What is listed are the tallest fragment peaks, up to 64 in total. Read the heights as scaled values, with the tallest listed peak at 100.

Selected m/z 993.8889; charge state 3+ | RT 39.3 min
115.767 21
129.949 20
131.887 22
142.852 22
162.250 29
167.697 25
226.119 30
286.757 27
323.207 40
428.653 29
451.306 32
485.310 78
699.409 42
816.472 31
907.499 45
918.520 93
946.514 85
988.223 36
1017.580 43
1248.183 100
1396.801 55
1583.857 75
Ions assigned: b24 2+ 1248.183, a9 918.520, b9 946.514, y4 485.310, y15 1583.857, b13 1396.801, y19 2+ 1017.580, int. PPK 323.207, prec-NH3 3+ 988.223, int. PPKK 451.306, y7 816.472, int. PQ 226.119
Proposed peptide: VDRGNPPPIPPKKPGLSQTPSPPHPQLK (60%)

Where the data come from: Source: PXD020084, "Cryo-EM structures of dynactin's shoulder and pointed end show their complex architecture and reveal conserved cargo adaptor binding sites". Derived from Homo sapiens. Sample conditions: run type: fraction series; material: purified dynactin complex from brain; treatment: BS3 crosslinking; dose: 1.5 mM BS3; time: 2 hours crosslinking at 4 °C; extract: strong cation exchange crosslink enrichment; fraction: SCX fractions 22-23. The digestion used trypsin. MS used: Orbitrap Fusion Lumos.